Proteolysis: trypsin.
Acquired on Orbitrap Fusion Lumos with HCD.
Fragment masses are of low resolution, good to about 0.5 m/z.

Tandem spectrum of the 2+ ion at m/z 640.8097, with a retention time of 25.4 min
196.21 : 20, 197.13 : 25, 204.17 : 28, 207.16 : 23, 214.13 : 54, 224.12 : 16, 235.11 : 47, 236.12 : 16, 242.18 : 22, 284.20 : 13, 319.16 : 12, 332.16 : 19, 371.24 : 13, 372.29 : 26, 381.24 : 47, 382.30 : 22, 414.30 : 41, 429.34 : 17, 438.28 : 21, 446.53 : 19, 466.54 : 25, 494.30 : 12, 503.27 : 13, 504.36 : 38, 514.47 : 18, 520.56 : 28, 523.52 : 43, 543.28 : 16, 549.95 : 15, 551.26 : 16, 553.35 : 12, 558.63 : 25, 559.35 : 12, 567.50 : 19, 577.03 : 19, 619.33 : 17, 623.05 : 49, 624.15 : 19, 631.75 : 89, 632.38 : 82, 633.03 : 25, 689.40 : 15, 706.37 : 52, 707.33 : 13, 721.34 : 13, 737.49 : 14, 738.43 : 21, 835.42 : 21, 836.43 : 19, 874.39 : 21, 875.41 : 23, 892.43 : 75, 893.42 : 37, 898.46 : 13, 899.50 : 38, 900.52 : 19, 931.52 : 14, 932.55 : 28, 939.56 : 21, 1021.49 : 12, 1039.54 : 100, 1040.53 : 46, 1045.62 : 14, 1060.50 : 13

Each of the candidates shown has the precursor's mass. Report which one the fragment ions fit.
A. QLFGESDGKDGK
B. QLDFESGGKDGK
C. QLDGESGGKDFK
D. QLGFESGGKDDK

QLFGESDGKDGK, labeled A.

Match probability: 99%
Fragment matches: y2 (204.17), y3 (319.16), y5 (504.36), y6 (619.33), y7 (706.37), y8 (835.42), y9 (892.43), y10 (1039.54), y11²⁺ (577.03), b2 (242.18), y9-H2O (874.39), y9-NH3 (875.41), y10-H2O (1021.49), b2-H2O (224.12), b3-H2O (371.24), b3-NH3 (372.29), b10-NH3 (1060.50), a2 (214.13), y4-H2O or b4-NH3 (429.34), precursor-H2O²⁺ (631.75), y7 iso1 (707.33), y9 iso1 (893.42), y10 iso1 (1040.53)